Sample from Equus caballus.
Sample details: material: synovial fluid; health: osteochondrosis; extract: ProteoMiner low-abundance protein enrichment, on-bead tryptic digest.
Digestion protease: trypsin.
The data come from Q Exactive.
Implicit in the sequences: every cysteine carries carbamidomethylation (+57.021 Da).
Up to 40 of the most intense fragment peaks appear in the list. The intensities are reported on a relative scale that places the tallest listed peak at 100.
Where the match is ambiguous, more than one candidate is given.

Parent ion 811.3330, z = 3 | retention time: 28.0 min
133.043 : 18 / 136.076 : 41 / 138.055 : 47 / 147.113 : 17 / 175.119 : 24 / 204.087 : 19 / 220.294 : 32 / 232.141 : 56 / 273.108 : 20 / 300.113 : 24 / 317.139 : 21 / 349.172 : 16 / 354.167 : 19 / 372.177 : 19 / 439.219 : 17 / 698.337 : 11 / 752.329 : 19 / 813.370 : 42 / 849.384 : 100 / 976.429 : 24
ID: CRPGAGVDYSCECAPGYQGDGR
Confidence: very likely, 90%
Modified residues: only the fixed ones; Elemental formula: C97H146N32O36S3; Precursor mass error: +1.3 ppm; Organism: Equus caballus; Measured neutral mass: 2430.977 Da
Marked peaks:
133.043 a1
136.076 imm. Y
175.119 y1
232.141 y2
300.113 b2-NH3
317.139 b2
698.337 b7
752.329 y7
813.370 b8
849.384 y8
976.429 b9